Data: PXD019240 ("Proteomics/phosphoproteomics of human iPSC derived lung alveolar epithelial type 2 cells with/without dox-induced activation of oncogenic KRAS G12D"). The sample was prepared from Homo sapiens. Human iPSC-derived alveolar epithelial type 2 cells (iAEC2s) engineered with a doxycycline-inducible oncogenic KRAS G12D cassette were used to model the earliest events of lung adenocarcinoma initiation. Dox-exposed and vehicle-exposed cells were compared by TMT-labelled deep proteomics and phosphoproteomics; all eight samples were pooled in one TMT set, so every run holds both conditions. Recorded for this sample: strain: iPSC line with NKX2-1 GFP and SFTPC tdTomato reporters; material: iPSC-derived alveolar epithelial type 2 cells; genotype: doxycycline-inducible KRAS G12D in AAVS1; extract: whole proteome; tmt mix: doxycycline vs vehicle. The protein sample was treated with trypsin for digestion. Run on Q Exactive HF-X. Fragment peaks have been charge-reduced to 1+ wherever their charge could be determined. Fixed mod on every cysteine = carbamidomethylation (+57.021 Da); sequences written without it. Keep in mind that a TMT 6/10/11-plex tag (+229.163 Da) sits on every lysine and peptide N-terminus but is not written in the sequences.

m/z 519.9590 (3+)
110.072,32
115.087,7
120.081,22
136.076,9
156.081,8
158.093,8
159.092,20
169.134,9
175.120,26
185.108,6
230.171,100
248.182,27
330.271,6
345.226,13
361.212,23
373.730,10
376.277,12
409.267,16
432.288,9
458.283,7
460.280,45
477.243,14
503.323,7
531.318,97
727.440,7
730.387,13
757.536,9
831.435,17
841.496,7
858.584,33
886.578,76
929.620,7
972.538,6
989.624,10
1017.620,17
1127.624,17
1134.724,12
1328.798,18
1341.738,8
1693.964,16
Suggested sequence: MVAPVTGNDVGIR
ID confidence: 99%
Mods: only the fixed ones
Formula: C64[13C]4H117N18[15N]O20S
Calculated mass: 1556.8548 Da
Bond coverage: 7 of 12
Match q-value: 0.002
Protein: Syntenin-1 (SDCBP, O00560)
Position in protein: 92-104
Species: Homo sapiens
Specificity: one end was not made by the enzyme
Residues the ladder does not order: P4-V5, G7-V10, G11-I12
Peaks accounted for: 175.120: y1; 345.226: y3; 730.387: y7; 831.435: y8; 361.212: b1; 460.280: b2; 531.318: b3; 727.440: b5; 158.093: y1-17; 432.288: a2; 503.323: a3; 230.171: tag ion